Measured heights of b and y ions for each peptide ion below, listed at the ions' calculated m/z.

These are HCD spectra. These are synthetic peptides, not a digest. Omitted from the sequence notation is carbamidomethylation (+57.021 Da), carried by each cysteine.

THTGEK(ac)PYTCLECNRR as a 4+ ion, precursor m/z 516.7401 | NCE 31
1. 175.1190=30 y1+
2. 239.1139=140 b2+
3. 303.1505=10 y4++
4. 340.1616=50 b3+
5. 348.6692=70 b6++
6. 397.1830=30 b4+
7. 424.2138=30 y6++
8. 456.8764=100 y10+++
9. 504.2291=100 y7++
10. 526.2256=90 b5+
11. 554.7529=350 y8++
12. 636.2846=260 y9++
13. 684.8110=1000 y10++
14. 696.3311=110 b6+

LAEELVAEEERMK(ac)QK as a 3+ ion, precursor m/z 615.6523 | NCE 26
1. 147.1128=20 y1+
2. 185.1284=260 b2+
3. 275.1714=10 y2+
4. 314.1711=50 b3+
5. 431.2342=10 y6++
6. 443.2137=70 b4+
7. 495.7555=20 y7++
8. 556.2977=20 b5+
9. 560.2768=50 y8++
10. 595.7953=300 y9++
11. 645.3295=350 y10++
12. 701.8716=320 y11++
13. 732.4185=10 y5+
14. 766.3929=360 y12++
15. 830.9142=1000 y13++
16. 861.4611=10 y6+
17. 866.4327=540 y14++
18. 990.5037=10 y7+
19. 1119.5463=10 y8+
20. 1190.5834=40 y9+
21. 1289.6519=10 y10+

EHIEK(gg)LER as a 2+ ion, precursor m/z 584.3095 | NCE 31
1. 175.1190=150 y1+
2. 267.1088=590 b2+
3. 304.1616=90 y2+
4. 380.1928=170 b3+
5. 417.2456=130 y3+
6. 509.2354=30 b4+
7. 519.7881=380 y7++
8. 659.3835=230 y4+
9. 788.4261=750 y5+
10. 864.4574=20 b6+
11. 901.5101=1000 y6+
12. 993.5000=20 b7+

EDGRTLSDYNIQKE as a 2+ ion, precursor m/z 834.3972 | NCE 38
1. 148.0604=20 y1+
2. 276.1554=460 y2+
3. 404.2140=50 y3+
4. 458.1994=90 b4+
5. 559.2471=60 b5+
6. 631.3409=40 y5+
7. 632.7938=30 b11++
8. 672.3311=60 b6+
9. 759.3632=70 b7+
10. 794.4043=20 y6+
11. 874.3901=1000 b8+
12. 1037.4534=270 b9+
13. 1151.4963=760 b10+
14. 1264.5804=120 b11+
15. 1392.6390=100 b12+

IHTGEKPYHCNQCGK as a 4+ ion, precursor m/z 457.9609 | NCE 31
1. 147.1128=110 y1+
2. 204.1343=200 y2+
3. 251.1503=750 b2+
4. 333.6821=10 b6++
5. 352.1979=100 b3+
6. 355.1822=30 b9+++
7. 364.1649=310 y3+
8. 383.6522=140 y6++
9. 388.4955=270 y9+++
10. 408.5257=20 b10+++
11. 409.2194=40 b4+
12. 431.1939=50 y10+++
13. 446.5400=50 b11+++
14. 452.1816=420 y7++
15. 463.7402=30 b8++
16. 474.2081=70 y11+++
17. 489.2262=30 b12+++
18. 492.2235=100 y4+
19. 493.2152=120 y12+++
20. 526.8978=610 y13+++
21. 532.2696=70 b9++
22. 533.7133=180 y8++
23. 538.2620=170 b5+
24. 561.5769=80 b14+++
25. 572.5841=740 y14+++
26. 582.2397=1000 y9++
27. 606.2664=180 y5+
28. 612.2849=20 b10++
29. 646.2872=110 y10++
30. 666.3569=30 b6+
31. 669.3064=50 b11++
32. 710.8085=50 y11++
33. 733.3357=20 b12++
34. 739.3192=180 y12++
35. 766.2971=280 y6+
36. 789.8430=120 y13++
37. 903.3560=120 y7+
38. 1066.4193=20 y8+
39. 1163.4720=60 y9+